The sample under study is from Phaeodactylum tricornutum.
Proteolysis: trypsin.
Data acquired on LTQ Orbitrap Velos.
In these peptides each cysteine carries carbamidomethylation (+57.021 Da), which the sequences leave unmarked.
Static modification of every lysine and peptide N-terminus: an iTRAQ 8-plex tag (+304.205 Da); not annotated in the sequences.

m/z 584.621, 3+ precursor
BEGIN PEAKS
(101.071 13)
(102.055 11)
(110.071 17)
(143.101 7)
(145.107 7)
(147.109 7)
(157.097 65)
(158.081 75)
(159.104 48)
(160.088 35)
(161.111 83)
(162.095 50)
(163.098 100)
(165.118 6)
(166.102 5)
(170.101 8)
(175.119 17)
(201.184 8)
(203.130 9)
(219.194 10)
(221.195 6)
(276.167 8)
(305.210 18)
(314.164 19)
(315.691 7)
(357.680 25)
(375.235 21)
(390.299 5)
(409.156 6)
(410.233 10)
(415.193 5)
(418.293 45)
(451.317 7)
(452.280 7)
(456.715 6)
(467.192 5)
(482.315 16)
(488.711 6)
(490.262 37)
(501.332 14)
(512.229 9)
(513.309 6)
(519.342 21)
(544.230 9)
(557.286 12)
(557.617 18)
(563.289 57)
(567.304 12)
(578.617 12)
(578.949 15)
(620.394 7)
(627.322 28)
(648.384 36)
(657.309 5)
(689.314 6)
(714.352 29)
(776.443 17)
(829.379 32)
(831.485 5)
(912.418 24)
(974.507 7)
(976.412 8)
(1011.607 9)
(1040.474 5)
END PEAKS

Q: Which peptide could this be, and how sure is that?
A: LTEQM[Oxidation]DSHDVTR
Estimated probability: 99%

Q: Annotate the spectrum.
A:
imm. Q 101.071
imm. E 102.055
imm. H 110.071
y1 175.119
y2 276.167
whole tag 305.210
y5(2+) 314.164
y6(2+) 357.680
y3 375.235
a1 390.299
y7(2+) 415.193
b1 418.293
y8-CH4SO(2+) 456.715
y8(2+) 488.711
y4 490.262
b2-H2O 501.332
b2 519.342
y9-NH3(2+) 544.230
parent-CH4SO(3+) 563.289
parent-H2O(3+) 578.617
parent-NH3(3+) 578.949
a3 620.394
y5 627.322
b3 648.384
b9(2+) 689.314
y6 714.352
b4 776.443
y7 829.379
y8-CH4SO 912.418
b6-CH4SO 974.507
y8 976.412
y9-CH4SO 1040.474

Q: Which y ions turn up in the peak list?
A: y1, y2, y3, y4, y5, y6, y7 and y8.

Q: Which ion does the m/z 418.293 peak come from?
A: m/z 418.293 is due to b1, that is, the first residue (L), charge 1+.

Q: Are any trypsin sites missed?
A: None were missed.